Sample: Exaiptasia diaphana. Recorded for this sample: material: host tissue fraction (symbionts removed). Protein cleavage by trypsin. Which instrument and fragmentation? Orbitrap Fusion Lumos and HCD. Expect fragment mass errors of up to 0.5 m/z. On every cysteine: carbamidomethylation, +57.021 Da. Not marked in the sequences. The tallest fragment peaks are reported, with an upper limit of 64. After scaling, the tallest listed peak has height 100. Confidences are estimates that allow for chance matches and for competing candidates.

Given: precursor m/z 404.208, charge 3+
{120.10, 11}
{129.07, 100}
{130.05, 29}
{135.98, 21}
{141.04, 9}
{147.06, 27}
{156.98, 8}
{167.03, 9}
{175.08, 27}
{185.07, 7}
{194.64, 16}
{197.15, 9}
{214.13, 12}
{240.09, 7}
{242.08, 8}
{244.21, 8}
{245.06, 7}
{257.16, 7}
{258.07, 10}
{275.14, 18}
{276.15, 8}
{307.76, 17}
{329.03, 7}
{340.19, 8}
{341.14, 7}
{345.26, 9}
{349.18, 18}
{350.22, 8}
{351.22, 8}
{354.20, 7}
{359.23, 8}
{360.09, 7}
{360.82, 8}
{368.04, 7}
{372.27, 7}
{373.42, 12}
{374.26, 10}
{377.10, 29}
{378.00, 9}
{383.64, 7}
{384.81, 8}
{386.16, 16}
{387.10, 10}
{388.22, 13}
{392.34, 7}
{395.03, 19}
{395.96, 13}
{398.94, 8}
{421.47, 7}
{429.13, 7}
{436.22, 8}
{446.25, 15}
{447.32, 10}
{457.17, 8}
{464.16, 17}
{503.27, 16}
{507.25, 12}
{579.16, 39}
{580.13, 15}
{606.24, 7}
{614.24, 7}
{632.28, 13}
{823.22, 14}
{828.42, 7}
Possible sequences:
#1 RGYSDEDIKK, probability 99%
Mods: none
Theoretical neutral mass: 1209.5990 Da
Intensity explained: 49%
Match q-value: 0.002
Precursor neutral mass: 1209.602 Da
Explained peaks: 129.07 (a1 or y1-H2O), 579.16 (b5), 377.10 (b3), 147.06 (y1), 135.98 (imm(Y)), 275.14 (y2), 349.18 (a3), 464.16 (b4), 194.64 (y3++), 503.27 (y4), 580.13 (b5 13C), 446.25 (b4-H2O), 823.22 (b7), 632.28 (y5), 388.22 (y3), 214.13 (b2), 258.07 (y2-NH3), 378.00 (b3 13C), 614.24 (y5-H2O), 257.16 (y2-H2O)